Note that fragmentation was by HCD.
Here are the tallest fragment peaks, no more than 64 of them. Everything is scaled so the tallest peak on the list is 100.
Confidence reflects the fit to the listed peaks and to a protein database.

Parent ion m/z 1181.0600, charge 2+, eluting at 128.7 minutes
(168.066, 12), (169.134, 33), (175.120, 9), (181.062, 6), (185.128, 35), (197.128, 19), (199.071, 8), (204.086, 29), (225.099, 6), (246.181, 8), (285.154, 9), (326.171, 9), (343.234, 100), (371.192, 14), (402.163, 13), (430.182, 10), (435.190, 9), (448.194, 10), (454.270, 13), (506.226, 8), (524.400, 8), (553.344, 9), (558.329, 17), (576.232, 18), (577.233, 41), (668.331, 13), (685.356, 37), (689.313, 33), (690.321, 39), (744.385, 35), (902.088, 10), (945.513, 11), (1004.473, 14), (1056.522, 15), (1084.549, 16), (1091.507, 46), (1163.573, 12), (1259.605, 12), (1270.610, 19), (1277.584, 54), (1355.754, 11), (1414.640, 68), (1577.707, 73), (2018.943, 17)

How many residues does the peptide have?
The peptide is 21 residues long.

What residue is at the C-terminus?
K = lysine.

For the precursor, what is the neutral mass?
2360.105 Da, the result of (m/z minus 1.00728) times 2.

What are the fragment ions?
246.181 = y2 +VK | 343.234 = y3 +P | 558.329 = y5 +SQ | 744.385 = y7 +GE | 1004.473 = y9 +ME | 1091.507 = y10 +S | 1277.584 = y11 +W | 1414.640 = y12 +H | 1577.707 = y13 +Y | 185.128 = b2 +AL | 685.356 = b7 | 1084.549 = b10 +VYH | 1270.610 = b11 +W | 454.270 = y4-NH3 | 668.331 = b7-NH3 | 169.134 = internal PV-CO | 197.128 = internal PV | 285.154 = internal NAV | 402.163 = internal TDNA

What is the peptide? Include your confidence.
ALVTDNAVYHWSMEGESQPVK
ID confidence: 99%

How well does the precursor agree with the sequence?
m/z calculated: 1181.0626. Resulting error: -2.2 ppm.

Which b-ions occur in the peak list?
b2, b7, b10 and b11.